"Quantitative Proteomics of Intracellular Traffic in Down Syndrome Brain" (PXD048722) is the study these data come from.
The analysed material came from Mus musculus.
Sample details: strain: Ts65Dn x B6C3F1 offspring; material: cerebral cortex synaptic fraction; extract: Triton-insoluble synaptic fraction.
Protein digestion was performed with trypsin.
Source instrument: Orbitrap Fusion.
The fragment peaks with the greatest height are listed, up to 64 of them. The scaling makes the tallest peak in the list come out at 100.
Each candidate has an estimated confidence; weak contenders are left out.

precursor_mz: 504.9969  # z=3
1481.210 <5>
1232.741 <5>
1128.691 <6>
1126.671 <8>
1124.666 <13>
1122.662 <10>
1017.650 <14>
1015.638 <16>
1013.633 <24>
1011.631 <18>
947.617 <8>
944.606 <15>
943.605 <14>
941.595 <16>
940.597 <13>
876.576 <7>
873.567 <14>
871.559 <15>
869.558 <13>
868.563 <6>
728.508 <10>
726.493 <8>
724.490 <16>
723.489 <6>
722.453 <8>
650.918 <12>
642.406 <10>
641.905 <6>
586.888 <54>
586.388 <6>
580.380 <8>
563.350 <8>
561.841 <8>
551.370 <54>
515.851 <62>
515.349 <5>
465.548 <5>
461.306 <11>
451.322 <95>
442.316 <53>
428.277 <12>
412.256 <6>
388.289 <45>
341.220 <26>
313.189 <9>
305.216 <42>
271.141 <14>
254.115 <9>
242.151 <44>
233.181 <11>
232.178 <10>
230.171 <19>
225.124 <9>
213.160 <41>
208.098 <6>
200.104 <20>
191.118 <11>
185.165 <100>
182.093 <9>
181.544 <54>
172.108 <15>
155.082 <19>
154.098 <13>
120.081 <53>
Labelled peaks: 451.32 = y1; 442.32 = y2(2+); 515.85 = y3(2+); 551.37 = y4(2+); 586.89 = y5(2+); 650.92 = y6(2+); 213.16 = b2; 341.22 = b3; 412.26 = b4; 642.41 = y6-17(2+); 185.17 = a2; 172.11 = int QA-28; 200.10 = int QA; 242.15 = int LQ; 271.14 = int QAA; 313.19 = int LQA; 580.38 = int FK[+304.2071]; 722.45 = int AAFK[+304.2071]; 120.08 = F immonium; 305.22 = whole tag
Candidate peptides:
#1 VLQAAFK[+304.2071]K[+304.2071] (99%)
Mods: a TMTpro tag on K7 and a TMTpro tag on K8
Chemical formula: C59[13C]14H123N13[15N]4O16
Intensity explained: 57%
From protein: Microtubule-associated protein RP/EB family member 3 (Mapre3, Q6PER3)
Order not fixed by the main ion series: V1-L2